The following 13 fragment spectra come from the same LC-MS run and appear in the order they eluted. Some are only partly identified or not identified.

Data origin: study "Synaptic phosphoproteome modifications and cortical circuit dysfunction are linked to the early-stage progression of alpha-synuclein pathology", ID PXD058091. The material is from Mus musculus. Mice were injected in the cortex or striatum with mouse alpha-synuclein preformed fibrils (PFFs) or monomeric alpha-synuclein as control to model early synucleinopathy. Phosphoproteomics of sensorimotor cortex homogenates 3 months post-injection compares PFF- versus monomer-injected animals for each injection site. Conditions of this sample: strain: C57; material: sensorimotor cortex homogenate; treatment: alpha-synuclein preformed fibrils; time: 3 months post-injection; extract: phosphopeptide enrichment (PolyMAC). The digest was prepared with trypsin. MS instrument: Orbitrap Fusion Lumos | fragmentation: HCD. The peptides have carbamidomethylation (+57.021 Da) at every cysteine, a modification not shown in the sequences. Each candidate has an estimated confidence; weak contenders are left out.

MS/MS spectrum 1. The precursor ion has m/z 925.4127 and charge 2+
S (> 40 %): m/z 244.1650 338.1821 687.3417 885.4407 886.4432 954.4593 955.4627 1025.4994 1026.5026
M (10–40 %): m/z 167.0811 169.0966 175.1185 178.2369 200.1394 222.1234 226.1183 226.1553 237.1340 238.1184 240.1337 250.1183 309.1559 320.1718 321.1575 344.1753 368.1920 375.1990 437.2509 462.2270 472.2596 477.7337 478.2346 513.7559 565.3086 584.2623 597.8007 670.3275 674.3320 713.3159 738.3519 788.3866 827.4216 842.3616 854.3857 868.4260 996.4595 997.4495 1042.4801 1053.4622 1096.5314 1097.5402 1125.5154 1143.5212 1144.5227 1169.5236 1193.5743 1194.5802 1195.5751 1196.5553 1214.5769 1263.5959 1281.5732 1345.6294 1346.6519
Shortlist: {"LSHVQSQT[Phospho]N[Deamidated]GGTSPMPK": "65%", "none of these": "35%"}
Marked peaks:
- y_2, 244.17
- y_4, 472.26
- b_3, 338.18
- b_4, 437.25
- b_5, 565.31
- y_2-H2O, 226.16
- b_3-H2O, 320.17

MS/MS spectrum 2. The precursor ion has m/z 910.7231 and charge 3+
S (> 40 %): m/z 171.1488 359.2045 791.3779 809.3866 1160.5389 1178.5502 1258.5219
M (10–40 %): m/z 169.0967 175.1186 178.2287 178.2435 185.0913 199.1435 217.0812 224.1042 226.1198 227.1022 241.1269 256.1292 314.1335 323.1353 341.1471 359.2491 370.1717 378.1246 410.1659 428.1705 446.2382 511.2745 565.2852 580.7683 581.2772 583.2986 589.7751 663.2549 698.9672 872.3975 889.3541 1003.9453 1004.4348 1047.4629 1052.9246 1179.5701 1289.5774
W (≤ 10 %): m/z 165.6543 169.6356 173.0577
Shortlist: {"VVNGPASPSESTSEEPGSQPEHS[Phospho]PSR selected as M+1": "80%", "VVNGPASPSESTSEEPGS[Phospho]QPEHSPSR selected as M+1": "5%", "none of these": "15%"}
Protein: Kinase non-catalytic C-lobe domain-containing protein 1 (Kndc1, Q0KK55)
Marked peaks (top candidate):
- y_1, 175.12
- y_3, 359.20
- y_5, 663.25
- y_7, 889.35
- y_11, 1258.52
- y_19++, 1052.92
- b_2, 199.14
- y_5-H3PO4, 565.29
- y_7-H3PO4, 791.38
- y_11-H3PO4, 1160.54
- y_12-H3PO4, 1289.58
- y_19-H3PO4++, 1003.95
- a_2, 171.15
- int PA, 169.10
- int SP, 185.09
- int SE, 217.08
- int QP, 226.12
- int EP, 227.10
- int PAS, 256.13
- int PSE, 314.13
- int PGSQ, 370.17

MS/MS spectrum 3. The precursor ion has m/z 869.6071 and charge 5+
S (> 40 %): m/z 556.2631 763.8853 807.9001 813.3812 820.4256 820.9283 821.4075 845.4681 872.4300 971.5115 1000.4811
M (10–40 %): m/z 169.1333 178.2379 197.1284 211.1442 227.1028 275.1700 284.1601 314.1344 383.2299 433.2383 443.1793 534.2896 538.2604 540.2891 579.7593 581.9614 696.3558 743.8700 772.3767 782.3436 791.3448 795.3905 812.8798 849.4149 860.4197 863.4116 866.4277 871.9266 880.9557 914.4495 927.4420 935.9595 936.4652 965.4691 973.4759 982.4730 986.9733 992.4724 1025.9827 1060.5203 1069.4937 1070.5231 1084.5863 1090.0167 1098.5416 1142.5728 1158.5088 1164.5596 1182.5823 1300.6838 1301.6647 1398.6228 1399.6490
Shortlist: {"KGPGSHDAVQPRPSAEQQEPVSPVVSPQQS[Phospho]PPTS[Phospho]PHTWR selected as M+1": "30%", "KGPGSHDAVQPRPSAEQQEPVSPVVS[Phospho]PQQSPPTS[Phospho]PHTWR selected as M+1": "10%", "KGPGSHDAVQPRPSAEQQEPVS[Phospho]PVVSPQQSPPTS[Phospho]PHTWR selected as M+1": "5%", "none of these": "55%"}
Marked peaks (top candidate):
- y_5, 696.36
- y_9, 1158.51
- y_9++, 579.76
- b_9, 849.41
- b_16++, 807.90
- b_17++, 871.93
- b_18++, 935.96
- b_19++, 1000.48
- b_21++, 1098.54
- y_7-H3PO4, 866.43
- y_9-H3PO4, 1060.52
- b_17-NH3++, 863.41
- b_18-NH3++, 927.44
- int PVS, 284.16
- int VSPV, 383.23
- b_17++ 13C, 872.43
- b_18++ 13C, 936.47

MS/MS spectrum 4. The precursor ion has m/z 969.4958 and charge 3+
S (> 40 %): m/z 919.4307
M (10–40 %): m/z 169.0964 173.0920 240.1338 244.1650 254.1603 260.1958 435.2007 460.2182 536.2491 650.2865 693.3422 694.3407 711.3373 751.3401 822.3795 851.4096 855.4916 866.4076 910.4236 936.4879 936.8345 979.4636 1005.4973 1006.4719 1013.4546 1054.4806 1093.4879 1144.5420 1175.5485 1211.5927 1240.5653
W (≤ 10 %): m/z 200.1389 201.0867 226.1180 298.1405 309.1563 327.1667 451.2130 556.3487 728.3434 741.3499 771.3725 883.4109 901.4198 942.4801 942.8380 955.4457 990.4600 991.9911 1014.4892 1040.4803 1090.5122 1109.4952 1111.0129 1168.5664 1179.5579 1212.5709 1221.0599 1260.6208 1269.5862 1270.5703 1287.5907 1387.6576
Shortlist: {"RPEAEGAPGPERAS[Phospho]PGPTAAQPTQLVLK selected as M+1": "60%", "none of these": "40%"}
Marked peaks:
- y_2, 260.20
- b_2, 254.16
- b_7, 711.34
- b_18++, 919.43
- b_20++, 990.46
- b_21++, 1054.48
- b_7-H2O, 693.34
- b_14-H3PO4, 1387.66
- b_14-H3PO4++, 694.34
- b_16-H3PO4++, 771.37
- b_18-H2O++, 910.42
- b_21-H3PO4++, 1005.50
- b_23-H2O++, 1144.54
- b_24-H3PO4++, 1168.57
- p-H3PO4+++, 936.49
- int GAP, 226.12
- int PEA, 298.14
- int QPT-H2O, 309.16
- int QPT, 327.17

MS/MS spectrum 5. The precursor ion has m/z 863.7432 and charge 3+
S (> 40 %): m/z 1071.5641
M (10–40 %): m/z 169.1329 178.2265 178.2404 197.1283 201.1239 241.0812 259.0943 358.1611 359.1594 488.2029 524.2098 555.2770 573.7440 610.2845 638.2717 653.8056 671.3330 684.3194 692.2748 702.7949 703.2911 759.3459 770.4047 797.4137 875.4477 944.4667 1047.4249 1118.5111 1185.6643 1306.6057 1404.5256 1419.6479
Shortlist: {"KS[Phospho]ERSSYEVEELPVTEQELQK selected as M+1": "30%", "KSERS[Phospho]SYEVEELPVTEQELQK selected as M+1": "25%", "KSERSS[Phospho]YEVEELPVTEQELQK selected as M+1": "25%", "KSERSSY[Phospho]EVEELPVTEQELQK selected as M+1": "10%"}
Protein: Vacuolar protein sorting 13D (Vps13d, B1ART2)
Marked peaks (top candidate):
- y_7, 875.45
- y_9, 1071.56
- b_8, 1047.42
- b_8++, 524.21
- b_9++, 573.74
- b_10++, 638.27
- b_11++, 702.79
- b_11-H3PO4, 1306.61
- b_11-H3PO4++, 653.81
- b_12-H3PO4, 1419.65
- int PV-CO, 169.13
- int PV, 197.13
- int VT, 201.12
- int EE-H2O, 241.08
- int EE, 259.09
- int EVE, 358.16
- int TEQ, 359.16
- int TEQE, 488.20
- int PVTEQ, 555.28
- int PVTEQE, 684.32
- b_11++ 13C, 703.29

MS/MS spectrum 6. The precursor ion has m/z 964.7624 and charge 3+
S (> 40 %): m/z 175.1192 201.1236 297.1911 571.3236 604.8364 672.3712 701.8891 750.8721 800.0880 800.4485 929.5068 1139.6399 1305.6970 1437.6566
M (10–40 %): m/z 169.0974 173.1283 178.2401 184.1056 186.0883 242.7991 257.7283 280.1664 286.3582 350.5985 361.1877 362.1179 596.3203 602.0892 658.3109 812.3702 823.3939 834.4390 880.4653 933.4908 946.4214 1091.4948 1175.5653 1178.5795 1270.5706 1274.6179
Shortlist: {"LSPAKS[Phospho]PSLS[Phospho]PS[Phospho]PPS[Phospho]PIEKTPLGER": "45%", "LSPAKS[Phospho]PS[Phospho]LS[Phospho]PSPPS[Phospho]PIEKTPLGER": "15%", "LSPAKS[Phospho]PS[Phospho]LSPS[Phospho]PPS[Phospho]PIEKTPLGER": "10%", "LSPAKSPS[Phospho]LS[Phospho]PS[Phospho]PPS[Phospho]PIEKTPLGER": "10%", "none of these": "20%"}
Marked peaks (top candidate):
- y_1, 175.12
- y_3, 361.19
- y_5, 571.32
- y_6, 672.37
- y_7, 800.45
- y_8, 929.51
- y_10, 1139.64
- y_13++, 750.87
- b_2, 201.12
- y_11-H3PO4++, 604.84
- y_12-H3PO4, 1305.70
- y_13-H3PO4++, 701.89
- b_3-H2O, 280.17
- a_2, 173.13
- int PA, 169.10
- int PAK, 297.19

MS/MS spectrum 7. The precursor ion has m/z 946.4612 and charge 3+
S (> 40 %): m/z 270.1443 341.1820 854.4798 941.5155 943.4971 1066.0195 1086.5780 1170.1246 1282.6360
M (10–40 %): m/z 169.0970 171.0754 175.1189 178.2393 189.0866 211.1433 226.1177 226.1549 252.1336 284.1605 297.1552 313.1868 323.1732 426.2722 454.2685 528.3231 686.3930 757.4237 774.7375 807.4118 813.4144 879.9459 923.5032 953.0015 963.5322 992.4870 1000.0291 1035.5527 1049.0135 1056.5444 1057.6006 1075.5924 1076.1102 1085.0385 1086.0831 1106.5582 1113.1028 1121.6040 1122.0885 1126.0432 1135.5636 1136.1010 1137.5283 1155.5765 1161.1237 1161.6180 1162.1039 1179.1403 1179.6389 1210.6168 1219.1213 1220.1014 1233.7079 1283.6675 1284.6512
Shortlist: {"STLPATALPLRVS[Phospho]S[Phospho]PEDSPAGTPQRK selected as M+1": "85%", "none of these": "15%"}
Explained intensity: 32%
Bonds covered: 8 of 25
Protein: Adenomatous polyposis coli protein 2 (Apc2, Q9Z1K7)
Marked peaks:
- y_4, 528.32
- y_6, 686.39
- y_7, 757.42
- y_8, 854.48
- y_9, 941.52
- y_10, 1056.54
- y_12, 1282.64
- b_2, 189.09
- y_9-H2O, 923.50
- y_18-H3PO4++, 992.49
- y_23-H3PO4++, 1219.12
- b_2-H2O, 171.08
- b_3-H2O, 284.16
- int PAG, 226.12
- int PAT-H2O, 252.13
- int PAT, 270.14
- int PATA, 341.18
- int PATAL, 454.27

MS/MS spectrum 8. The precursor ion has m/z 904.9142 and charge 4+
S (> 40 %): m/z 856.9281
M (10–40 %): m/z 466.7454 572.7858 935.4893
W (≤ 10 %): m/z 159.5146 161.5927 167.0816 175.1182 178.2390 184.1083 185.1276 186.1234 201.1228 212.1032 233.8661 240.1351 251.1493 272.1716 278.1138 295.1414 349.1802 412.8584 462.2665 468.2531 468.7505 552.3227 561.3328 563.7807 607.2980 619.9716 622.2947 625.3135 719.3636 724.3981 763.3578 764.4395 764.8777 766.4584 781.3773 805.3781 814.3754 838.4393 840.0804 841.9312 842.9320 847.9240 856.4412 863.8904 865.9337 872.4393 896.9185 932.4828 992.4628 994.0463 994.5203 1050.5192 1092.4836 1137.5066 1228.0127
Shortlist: {"GGYQPSDEHKTDLNPDNLQGGDDLDPNYVLSSR": "90%"}
Explained intensity: 17%
Bonds covered: 9 of 32
Protein: Creatine kinase B-type (Ckb, Q04447)
Marked peaks:
- y_1, 175.12
- y_3, 349.18
- y_4, 462.27
- y_5, 561.33
- y_6, 724.40
- y_7, 838.44
- y_8, 935.49
- y_8++, 468.25
- y_9, 1050.52
- b_3, 278.11

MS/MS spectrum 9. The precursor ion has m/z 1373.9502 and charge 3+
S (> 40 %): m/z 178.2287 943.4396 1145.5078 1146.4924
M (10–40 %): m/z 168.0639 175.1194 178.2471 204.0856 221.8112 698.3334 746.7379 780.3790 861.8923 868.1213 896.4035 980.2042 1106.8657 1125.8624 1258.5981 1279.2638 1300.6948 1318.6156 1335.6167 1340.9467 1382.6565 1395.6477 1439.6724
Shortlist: {"ADSEASSGPLLDDKASSKNDLQS[Phospho]PTEHISDYGFGGVMGR selected as M+1": "40%", "ADSEASSGPLLDDKASS[Phospho]KNDLQSPTEHISDYGFGGVMGR selected as M+1": "5%", "ADSEASSGPLLDDKAS[Phospho]SKNDLQSPTEHISDYGFGGVMGR selected as M+1": "5%", "none of these": "50%"}
Marked peaks (top candidate):
- y_1, 175.12
- y_8, 780.38
- y_9, 943.44
- y_11, 1145.51
- y_12, 1258.60
- y_13, 1395.65
- y_13++, 698.33
- y_16++, 861.89
- y_17-H3PO4++, 896.40
- b_15-H2O, 1439.67
- p-H3PO4+++, 1340.95

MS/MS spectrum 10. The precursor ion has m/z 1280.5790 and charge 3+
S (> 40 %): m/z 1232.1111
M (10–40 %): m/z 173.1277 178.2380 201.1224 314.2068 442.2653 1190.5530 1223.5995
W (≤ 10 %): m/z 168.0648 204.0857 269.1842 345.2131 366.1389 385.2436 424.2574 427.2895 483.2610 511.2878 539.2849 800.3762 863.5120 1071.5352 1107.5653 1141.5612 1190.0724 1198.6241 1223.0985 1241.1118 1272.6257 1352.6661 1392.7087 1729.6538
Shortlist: {"SLLLADSNGYTNLPDVVQPSHS[Phospho]PTENSKGQS[Phospho]PPTK selected as M+1": "30%", "SLLLADSNGYTNLPDVVQPS[Phospho]HSPTENSKGQS[Phospho]PPTK selected as M+1": "10%", "SLLLADSNGY[Phospho]TNLPDVVQPSHSPTENSKGQS[Phospho]PPTK selected as M+1": "5%", "SLLLADS[Phospho]NGYTNLPDVVQPSHSPTENSKGQS[Phospho]PPTK selected as M+1": "5%", "none of these": "50%"}
Marked peaks (top candidate):
- y_3, 345.21
- y_4, 442.27
- b_2, 201.12
- b_3, 314.21
- b_4, 427.29
- y_4-H2O, 424.26
- y_5-H3PO4, 511.29
- y_13-H3PO4, 1352.67
- a_2, 173.13
- int PDVVQ, 539.28

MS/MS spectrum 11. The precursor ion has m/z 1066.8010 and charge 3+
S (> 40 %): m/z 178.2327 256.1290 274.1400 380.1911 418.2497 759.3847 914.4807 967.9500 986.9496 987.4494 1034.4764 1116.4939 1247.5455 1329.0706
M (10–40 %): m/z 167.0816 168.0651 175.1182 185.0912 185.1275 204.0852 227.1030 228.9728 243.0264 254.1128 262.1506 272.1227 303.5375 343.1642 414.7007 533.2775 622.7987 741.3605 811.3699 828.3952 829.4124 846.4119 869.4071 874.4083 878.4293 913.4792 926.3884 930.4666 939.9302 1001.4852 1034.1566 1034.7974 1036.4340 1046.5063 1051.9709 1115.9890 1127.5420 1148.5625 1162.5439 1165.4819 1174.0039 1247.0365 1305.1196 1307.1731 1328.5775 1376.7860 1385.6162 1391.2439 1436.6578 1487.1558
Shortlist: {"KTTLYFDEEPELEMESLTDS[Phospho]PEDRSR selected as M+1": "90%"}
Explained intensity: 40%
Bonds covered: 7 of 25
Protein: Protein piccolo (Pclo, Q9QYX7)
Marked peaks:
- y_1, 175.12
- y_2, 262.15
- y_3, 418.25
- y_4, 533.28
- y_6, 759.38
- y_6++, 380.19
- y_7, 926.39
- b_9, 1127.54
- y_6-H2O, 741.36
- y_7-H3PO4, 828.40
- y_7-H3PO4++, 414.70
- y_11-H3PO4++, 622.80
- y_17-H3PO4++, 986.95
- y_19-H3PO4++, 1115.99
- y_21-H3PO4++, 1247.04
- y_22-H3PO4++, 1328.58
- y_17-H3PO4++ 13C, 987.45
- y_19-H3PO4++ 13C, 1116.49
- y_21-H3PO4++ 13C, 1247.55
- y_22-H3PO4++ 13C, 1329.07

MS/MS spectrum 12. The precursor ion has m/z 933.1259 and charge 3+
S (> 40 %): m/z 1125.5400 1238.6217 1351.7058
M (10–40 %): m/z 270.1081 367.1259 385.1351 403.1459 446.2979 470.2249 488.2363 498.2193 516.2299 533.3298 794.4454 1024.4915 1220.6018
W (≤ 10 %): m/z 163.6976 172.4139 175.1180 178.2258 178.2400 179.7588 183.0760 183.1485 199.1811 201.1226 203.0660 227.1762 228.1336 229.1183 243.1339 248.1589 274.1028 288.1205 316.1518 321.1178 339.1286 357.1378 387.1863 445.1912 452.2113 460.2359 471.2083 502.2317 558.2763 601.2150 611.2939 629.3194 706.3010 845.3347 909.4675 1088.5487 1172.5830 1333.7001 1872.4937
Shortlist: {"GDTELAPSFEQ[Deamidated]RVQVMLQRIGVS[Phospho]R": "25%", "GDTELAPSFEQRVQVMLQ[Deamidated]RIGVS[Phospho]R": "25%", "GDTELAPSFEQRVQ[Deamidated]VMLQRIGVS[Phospho]R": "20%", "GDTELAPSFEQRVQVMLQRIGVS[Phospho]R selected as M+1": "15%", "none of these": "15%"}
Protein: Capping protein, Arp2/3 and myosin-I linker protein 2 (Carmil2, Q3V3V9)
Marked peaks (top candidate):
- y_1, 175.12
- y_5, 611.29
- b_3, 274.10
- b_4, 403.15
- b_5, 516.23
- b_4-H2O, 385.14
- b_5-H2O, 498.22
- a_5, 488.24

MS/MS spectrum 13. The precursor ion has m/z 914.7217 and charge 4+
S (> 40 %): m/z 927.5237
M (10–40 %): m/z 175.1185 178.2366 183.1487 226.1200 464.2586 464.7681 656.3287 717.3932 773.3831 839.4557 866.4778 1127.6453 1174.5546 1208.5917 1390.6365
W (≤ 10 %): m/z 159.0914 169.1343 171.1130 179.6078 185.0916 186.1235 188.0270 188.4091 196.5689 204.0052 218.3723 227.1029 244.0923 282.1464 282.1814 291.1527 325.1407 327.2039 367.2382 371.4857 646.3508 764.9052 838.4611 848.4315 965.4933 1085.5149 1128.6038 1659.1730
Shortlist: {"SSSSLLAS[Phospho]PSHIAAKEPTPSIASDISLPIATQELR selected as M+1": "20%", "SSSSLLASPSHIAAKEPT[Phospho]PSIASDISLPIATQELR selected as M+1": "10%", "S[Phospho]SSSLLASPSHIAAKEPTPSIASDISLPIATQELR selected as M+1": "5%", "SSS[Phospho]SLLASPSHIAAKEPTPSIASDISLPIATQELR selected as M+1": "5%", "none of these": "60%"}
Marked peaks (top candidate):
- y_1, 175.12
- y_6, 717.39
- y_8, 927.52
- y_8++, 464.26
- y_10, 1127.65
- b_7, 646.35
- b_3-H2O, 244.09
- int PIA, 282.18